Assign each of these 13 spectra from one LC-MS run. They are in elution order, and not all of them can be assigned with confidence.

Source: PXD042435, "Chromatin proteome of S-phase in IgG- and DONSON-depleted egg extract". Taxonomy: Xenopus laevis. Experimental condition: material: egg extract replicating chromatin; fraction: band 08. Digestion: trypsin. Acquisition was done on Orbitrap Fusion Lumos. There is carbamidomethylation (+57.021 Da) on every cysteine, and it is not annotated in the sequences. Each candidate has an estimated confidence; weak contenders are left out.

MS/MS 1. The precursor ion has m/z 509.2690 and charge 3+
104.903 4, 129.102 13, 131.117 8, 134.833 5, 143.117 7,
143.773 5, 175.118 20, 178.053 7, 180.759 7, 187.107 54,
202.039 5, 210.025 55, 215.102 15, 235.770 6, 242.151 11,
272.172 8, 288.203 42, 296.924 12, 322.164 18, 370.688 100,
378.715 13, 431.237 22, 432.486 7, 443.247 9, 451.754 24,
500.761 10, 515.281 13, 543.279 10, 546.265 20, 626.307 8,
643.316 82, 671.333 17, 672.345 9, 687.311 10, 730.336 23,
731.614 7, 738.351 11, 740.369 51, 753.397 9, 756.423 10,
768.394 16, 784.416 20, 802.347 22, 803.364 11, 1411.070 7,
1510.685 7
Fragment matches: none made
Possible peptides: no reliable match
Observed mass: 1524.785 Da

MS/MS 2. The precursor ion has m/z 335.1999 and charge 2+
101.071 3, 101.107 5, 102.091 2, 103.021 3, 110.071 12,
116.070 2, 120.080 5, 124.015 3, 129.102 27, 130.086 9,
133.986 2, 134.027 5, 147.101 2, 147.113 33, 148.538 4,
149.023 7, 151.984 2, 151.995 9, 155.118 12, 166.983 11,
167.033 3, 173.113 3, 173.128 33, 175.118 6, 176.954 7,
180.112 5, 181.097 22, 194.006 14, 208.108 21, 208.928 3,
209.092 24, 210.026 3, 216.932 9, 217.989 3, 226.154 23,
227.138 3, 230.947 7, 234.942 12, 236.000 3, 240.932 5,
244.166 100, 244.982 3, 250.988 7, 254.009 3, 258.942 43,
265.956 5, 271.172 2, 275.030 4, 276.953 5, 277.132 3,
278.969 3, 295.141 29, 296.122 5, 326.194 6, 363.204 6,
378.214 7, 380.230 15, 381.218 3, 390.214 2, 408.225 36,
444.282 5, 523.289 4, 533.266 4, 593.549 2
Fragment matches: none made
Possible peptides: unidentified
Observed mass: 668.385 Da

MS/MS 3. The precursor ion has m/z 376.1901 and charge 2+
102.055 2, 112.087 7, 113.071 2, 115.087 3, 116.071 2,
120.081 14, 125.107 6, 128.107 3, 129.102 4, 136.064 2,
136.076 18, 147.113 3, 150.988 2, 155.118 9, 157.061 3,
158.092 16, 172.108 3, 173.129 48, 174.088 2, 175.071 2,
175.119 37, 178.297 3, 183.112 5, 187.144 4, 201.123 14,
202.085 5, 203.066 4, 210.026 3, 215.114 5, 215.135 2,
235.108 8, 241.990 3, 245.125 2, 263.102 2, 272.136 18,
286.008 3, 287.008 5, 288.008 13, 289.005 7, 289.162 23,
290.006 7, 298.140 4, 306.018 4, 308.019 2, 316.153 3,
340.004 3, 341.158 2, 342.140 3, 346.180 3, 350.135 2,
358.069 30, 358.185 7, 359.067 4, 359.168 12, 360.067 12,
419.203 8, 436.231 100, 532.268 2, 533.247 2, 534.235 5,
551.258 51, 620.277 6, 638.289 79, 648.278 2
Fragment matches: {"175.12": "y1 +R", "289.16": "y3 +GG", "436.23": "y4 +F", "551.26": "y5 +D", "638.29": "y6 +S", "201.12": "b2 +LS", "316.15": "b3 +D", "158.09": "y1-NH3", "215.11": "y2-NH3", "272.14": "y3-NH3", "419.20": "y4-NH3", "533.25": "y5-H2O", "534.24": "y5-NH3", "620.28": "y6-H2O", "183.11": "b2-H2O", "298.14": "b3-H2O", "173.13": "a2", "175.07": "internal SD-CO", "203.07": "internal SD", "235.11": "internal DF-CO", "263.10": "internal DF", "350.14": "internal SDF", "112.09": "Imm-R-NH3", "120.08": "Imm-F"}
Possible peptides: {"LSDFGGR": "90%"}
Theoretical neutral mass: 750.3661 Da | Observed mass: 750.366 Da

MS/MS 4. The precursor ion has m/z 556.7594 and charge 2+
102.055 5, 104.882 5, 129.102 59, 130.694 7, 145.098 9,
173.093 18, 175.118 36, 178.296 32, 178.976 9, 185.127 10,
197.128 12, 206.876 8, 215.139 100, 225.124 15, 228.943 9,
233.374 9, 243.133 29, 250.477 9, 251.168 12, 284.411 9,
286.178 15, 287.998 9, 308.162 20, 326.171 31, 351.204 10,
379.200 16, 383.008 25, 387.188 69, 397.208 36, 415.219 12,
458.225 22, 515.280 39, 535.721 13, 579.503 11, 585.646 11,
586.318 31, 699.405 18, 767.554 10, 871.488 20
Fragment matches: none made
Possible peptides: no confident match
Observed mass: 1111.504 Da

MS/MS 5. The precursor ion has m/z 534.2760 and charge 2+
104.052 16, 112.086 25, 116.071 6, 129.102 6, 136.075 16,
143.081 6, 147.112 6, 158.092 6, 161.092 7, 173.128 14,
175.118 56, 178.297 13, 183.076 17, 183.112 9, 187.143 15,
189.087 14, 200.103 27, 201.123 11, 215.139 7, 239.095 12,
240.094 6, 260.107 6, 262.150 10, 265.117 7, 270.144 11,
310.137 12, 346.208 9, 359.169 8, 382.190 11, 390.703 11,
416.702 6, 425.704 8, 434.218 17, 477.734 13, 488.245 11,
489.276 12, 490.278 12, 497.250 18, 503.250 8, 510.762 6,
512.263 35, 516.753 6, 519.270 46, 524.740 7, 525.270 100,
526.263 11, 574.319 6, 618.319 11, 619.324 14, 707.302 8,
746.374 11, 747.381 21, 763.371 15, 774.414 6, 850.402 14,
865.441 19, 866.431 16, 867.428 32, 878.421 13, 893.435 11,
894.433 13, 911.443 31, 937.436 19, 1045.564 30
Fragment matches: none made
Possible peptides: no peptide assigned
Observed mass: 1066.537 Da

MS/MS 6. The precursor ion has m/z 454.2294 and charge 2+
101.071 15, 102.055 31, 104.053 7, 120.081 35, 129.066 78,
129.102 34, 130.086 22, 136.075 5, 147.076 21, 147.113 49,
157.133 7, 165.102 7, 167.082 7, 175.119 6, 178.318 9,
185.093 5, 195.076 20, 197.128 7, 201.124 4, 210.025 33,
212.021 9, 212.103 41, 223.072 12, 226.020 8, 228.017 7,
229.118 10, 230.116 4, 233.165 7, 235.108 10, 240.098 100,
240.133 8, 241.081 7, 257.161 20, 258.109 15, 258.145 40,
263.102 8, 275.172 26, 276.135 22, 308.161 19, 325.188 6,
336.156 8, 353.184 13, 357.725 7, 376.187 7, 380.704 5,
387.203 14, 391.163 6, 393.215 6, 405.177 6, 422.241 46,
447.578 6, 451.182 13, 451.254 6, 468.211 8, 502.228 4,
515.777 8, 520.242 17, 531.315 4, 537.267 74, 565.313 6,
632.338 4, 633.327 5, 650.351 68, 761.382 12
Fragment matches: {"147.11": "y1 +K", "275.17": "y2 +Q", "422.24": "y3 +F", "537.27": "y4 +D", "650.35": "y5 +L", "258.11": "b2 +EQ", "129.10": "y1-H2O", "130.09": "y1-NH3", "257.16": "y2-H2O", "258.15": "y2-NH3", "520.24": "y4-NH3", "632.34": "y5-H2O", "633.33": "y5-NH3", "761.38": "y6-NH3", "380.70": "y6-H2O++", "240.10": "b2-H2O", "241.08": "b2-NH3", "353.18": "b3-H2O", "468.21": "b4-H2O", "102.06": "a1", "230.12": "a2", "201.12": "internal LD-CO", "229.12": "internal LD", "235.11": "internal DF-CO", "263.10": "internal DF", "276.14": "internal FQ", "376.19": "internal LDF", "391.16": "internal DFQ", "101.07": "Imm-Q", "120.08": "Imm-F"}
Possible peptides: {"EQLDFQK": "90%"}
Theoretical neutral mass: 906.4447 Da | Observed mass: 906.444 Da

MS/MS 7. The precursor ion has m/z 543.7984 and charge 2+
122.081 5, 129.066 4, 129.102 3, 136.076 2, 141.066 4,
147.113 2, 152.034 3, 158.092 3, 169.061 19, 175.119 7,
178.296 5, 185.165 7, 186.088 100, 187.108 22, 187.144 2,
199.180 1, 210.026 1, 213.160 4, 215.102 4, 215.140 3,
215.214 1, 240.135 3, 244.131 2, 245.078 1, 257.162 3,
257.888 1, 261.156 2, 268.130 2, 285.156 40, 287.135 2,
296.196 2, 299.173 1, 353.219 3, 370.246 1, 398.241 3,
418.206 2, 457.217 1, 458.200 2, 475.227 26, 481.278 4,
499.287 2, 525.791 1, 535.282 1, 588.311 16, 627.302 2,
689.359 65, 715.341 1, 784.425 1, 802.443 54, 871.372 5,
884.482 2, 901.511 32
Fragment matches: {"147.11": "y1 +K", "689.36": "y5", "802.44": "y6 +I", "901.51": "y7 +V", "186.09": "b2 +AN", "285.16": "b3 +V", "398.24": "b4 +I", "129.10": "y1-H2O", "784.43": "y6-H2O", "884.48": "y7-NH3", "169.06": "b2-NH3", "268.13": "b3-NH3", "158.09": "a2", "257.16": "a3", "370.25": "a4", "535.28": "prec-NH3++", "185.17": "internal VI-CO", "213.16": "internal VI"}
Possible peptides: {"ANVIQREEK": "65%", "other": "35%"}
Observed mass: 1085.582 Da

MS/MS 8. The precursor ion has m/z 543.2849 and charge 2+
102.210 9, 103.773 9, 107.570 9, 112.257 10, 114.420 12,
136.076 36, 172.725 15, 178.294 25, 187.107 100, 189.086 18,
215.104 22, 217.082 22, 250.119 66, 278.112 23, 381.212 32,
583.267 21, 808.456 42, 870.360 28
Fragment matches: {"381.21": "y3 +FSK", "808.46": "y7", "278.11": "b2 +NY", "250.12": "a2", "136.08": "Imm-Y"}
Possible peptides: {"NYSQVIFSK": "40%", "other": "60%"}
Observed mass: 1084.555 Da

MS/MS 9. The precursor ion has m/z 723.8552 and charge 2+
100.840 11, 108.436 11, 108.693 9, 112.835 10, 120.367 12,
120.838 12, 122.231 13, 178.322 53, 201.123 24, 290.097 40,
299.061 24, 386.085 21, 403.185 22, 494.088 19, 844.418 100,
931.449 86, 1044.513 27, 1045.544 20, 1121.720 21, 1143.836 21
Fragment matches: {"844.42": "y8", "931.45": "y9 +S", "1044.51": "y10 +L", "290.10": "b3 +SSD", "403.19": "b4 +L", "201.12": "internal LS"}
Possible peptides: {"SSDLLSPADSEAVR": "85%", "other": "15%"}
Theoretical neutral mass: 1445.6998 Da | Observed mass: 1445.696 Da

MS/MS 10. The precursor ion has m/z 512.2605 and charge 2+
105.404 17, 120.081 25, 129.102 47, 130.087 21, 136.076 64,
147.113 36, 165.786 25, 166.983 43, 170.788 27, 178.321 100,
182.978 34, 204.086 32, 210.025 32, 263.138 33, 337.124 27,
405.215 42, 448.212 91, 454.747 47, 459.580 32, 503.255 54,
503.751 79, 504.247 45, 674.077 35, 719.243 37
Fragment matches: none made
Possible peptides: unidentified
Observed mass: 1022.506 Da

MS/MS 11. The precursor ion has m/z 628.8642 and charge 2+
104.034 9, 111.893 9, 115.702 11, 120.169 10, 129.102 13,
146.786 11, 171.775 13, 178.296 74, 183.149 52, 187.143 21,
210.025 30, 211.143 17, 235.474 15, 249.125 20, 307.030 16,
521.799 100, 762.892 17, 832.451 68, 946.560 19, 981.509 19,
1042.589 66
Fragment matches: {"832.45": "y7", "1042.59": "y9 +PL", "521.80": "y9++", "187.14": "a2", "183.15": "internal PL-CO", "211.14": "internal PL"}
Possible peptides: {"LTPLSQEIISR": "60%", "other": "40%"}
Observed mass: 1255.714 Da

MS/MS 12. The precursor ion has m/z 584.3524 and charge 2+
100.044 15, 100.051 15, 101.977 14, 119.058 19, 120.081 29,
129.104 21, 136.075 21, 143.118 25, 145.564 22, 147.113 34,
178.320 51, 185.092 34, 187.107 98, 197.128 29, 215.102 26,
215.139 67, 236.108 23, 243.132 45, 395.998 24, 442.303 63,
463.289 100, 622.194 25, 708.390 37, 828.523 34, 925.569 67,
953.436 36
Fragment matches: {"147.11": "y1 +K", "442.30": "y4 +PVV", "828.52": "y8", "925.57": "y9 +P", "463.29": "y9++", "243.13": "b2 +LE", "129.10": "y1-H2O", "708.39": "b7-H2O", "215.14": "a2", "185.09": "internal PS", "197.13": "internal VP"}
Possible peptides: {"LEPSSIVPVVK": "85%", "other": "15%"}
Theoretical neutral mass: 1166.6911 Da | Observed mass: 1166.690 Da

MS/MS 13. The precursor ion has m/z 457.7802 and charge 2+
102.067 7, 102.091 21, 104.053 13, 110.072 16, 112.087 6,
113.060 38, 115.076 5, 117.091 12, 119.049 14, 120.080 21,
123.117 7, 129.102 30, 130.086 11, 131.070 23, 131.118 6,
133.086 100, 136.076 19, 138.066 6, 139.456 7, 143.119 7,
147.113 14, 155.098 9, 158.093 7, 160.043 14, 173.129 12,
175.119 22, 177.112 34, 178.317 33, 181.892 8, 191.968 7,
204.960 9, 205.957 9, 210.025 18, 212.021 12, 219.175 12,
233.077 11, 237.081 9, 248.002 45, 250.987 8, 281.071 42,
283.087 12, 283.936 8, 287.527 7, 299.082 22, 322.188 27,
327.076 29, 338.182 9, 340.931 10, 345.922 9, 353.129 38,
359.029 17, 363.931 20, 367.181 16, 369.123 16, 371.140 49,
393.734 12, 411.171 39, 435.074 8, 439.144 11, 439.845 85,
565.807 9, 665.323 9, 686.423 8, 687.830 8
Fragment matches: none made
Possible peptides: unidentified
Observed mass: 913.546 Da